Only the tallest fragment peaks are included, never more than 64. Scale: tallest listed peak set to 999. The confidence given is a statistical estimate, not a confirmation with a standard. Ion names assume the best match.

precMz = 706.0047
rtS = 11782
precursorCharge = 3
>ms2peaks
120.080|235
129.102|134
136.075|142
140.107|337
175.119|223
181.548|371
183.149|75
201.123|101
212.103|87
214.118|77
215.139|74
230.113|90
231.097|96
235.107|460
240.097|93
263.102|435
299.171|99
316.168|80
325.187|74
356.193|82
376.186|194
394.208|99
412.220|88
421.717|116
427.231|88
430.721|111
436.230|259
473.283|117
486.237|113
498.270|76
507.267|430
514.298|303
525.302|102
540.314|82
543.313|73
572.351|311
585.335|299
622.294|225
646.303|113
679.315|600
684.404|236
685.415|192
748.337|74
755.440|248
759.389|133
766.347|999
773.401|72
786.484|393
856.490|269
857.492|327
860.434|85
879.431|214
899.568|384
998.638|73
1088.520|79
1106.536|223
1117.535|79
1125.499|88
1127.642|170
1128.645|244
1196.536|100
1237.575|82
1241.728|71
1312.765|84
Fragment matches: y1 = 175.119, y4 = 436.230, y5 = 507.267, y6 = 622.294, y7 = 679.315, y8 = 766.347, y9 = 879.431, y11 = 1125.499, y12 = 1196.536, b3 = 230.113, b6 = 543.313, b8 = 773.401, b11 = 1106.536, b12 = 1237.575, y8-H2O = 748.337, b3-H2O = 212.103, b4-H2O = 325.187, b5-H2O = 412.220, b6-H2O = 525.302, b11-H2O = 1088.520, imm(F) = 120.080
Best candidate: AGTLSITEFADMLSGN[Deamidated]AGGFR (near certain, 99%)
Mods: deamidation on N16
Elemental formula: C91H142N24O32S
Precursor mass error: -0.9 ppm
Cleavages seen: 13 of 20
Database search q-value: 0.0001
Organism: Homo sapiens
Observed mass: 2114.992 Da
Residues the ladder does not order: A1-T3, L4-I6, T7-E8, G18-F20

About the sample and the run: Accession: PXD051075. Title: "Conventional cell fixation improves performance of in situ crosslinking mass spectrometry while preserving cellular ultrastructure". The study covers Escherichia coli and Homo sapiens. Sample details: strain: A549; material: cells; treatment: no fixation; dose: 1 mM labeling reagent; time: 30 min labeling; medium: Ham's F-12K with 10% FBS. Enzymatic digestion was performed using trypsin. Fragment spectra were generated by HCD and measured on Orbitrap Eclipse.